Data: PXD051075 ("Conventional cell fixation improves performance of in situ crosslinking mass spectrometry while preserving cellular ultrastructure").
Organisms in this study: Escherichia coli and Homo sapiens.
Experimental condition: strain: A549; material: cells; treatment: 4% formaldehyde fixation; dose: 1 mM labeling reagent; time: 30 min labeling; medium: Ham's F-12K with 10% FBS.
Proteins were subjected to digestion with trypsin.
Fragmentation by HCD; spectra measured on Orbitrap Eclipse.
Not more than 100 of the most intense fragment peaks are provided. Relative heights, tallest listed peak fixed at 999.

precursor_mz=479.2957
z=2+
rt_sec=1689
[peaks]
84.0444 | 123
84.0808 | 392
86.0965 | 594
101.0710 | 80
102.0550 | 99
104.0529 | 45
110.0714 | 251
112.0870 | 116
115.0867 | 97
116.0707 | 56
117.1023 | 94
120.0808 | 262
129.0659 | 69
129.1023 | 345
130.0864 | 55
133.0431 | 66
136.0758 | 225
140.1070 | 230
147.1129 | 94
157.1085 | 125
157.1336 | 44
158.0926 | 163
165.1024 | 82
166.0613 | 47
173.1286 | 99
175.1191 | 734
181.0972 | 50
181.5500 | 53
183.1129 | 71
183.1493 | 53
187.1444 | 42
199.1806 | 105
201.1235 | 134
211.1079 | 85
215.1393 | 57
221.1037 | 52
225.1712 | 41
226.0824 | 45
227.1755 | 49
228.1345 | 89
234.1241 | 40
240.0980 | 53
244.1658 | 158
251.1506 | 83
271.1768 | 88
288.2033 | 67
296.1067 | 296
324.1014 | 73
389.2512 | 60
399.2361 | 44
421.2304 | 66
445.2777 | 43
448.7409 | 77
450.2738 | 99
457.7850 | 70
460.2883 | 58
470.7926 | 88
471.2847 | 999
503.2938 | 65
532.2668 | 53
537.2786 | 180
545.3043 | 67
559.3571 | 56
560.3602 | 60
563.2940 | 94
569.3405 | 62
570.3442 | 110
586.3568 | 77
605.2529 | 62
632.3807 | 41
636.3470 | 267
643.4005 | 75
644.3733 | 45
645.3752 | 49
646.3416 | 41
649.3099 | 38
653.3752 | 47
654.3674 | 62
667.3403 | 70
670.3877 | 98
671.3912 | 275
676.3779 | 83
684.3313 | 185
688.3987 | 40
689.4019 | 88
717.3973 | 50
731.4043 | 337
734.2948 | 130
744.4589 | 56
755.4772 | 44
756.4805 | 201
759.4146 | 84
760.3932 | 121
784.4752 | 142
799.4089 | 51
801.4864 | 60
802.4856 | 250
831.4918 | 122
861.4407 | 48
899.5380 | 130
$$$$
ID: RLESK[Propionyl]IR
Certainty: favoured, 75%
Alternative assignments: none
Observed mass: 956.577 Da
Fragment matches: 175.1191 -> y1+ | 288.2033 -> y2+ | 559.3571 -> y4+ | 688.3987 -> y5+ | 801.4864 -> y6+ | 399.2361 -> b3+ | 670.3877 -> b5+ | 157.1085 -> y1-H2O+ | 158.0926 -> y1-NH3+ | 271.1768 -> y2-NH3+ | 84.0444 -> imm. E-H2O | 86.0965 -> imm. L/I | 102.0550 -> imm. E | 112.0870 -> imm. R-NH3